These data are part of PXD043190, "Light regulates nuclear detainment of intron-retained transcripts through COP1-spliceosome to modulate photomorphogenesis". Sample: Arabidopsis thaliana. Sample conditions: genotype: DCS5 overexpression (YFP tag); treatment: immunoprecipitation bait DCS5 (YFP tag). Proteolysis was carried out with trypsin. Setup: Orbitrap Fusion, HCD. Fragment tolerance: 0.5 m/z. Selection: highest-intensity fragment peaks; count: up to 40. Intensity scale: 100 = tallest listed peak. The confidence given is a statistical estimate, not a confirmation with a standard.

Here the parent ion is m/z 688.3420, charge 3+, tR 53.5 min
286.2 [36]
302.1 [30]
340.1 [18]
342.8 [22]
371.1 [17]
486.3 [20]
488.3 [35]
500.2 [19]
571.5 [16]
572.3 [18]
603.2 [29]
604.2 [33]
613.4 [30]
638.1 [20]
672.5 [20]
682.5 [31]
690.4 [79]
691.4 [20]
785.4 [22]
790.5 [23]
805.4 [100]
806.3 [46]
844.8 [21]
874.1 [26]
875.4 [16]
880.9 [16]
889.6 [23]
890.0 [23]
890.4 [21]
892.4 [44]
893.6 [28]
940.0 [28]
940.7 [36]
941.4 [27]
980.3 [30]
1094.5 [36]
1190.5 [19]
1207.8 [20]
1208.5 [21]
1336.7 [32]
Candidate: ALTAELKELDSSN(+0.98)SDAIER (98%)
Error: -1.2 ppm | Neutral mass: 2062.004 Da
Labelled peaks: y7 805.4, y6 690.4, y7 isotope 806.3, y8 892.4, b3 286.2, y10 1094.5, y4 488.3, y11^2 604.2, y12 1336.7, precursor-18^3 682.5, y5^2 302.1, y5 603.2, y8 isotope 893.6, y17^2 940.0, y16^2 889.6, y6 isotope 691.4, y6-18 672.5, b5 486.3, y11-17 1190.5, y8-17 875.4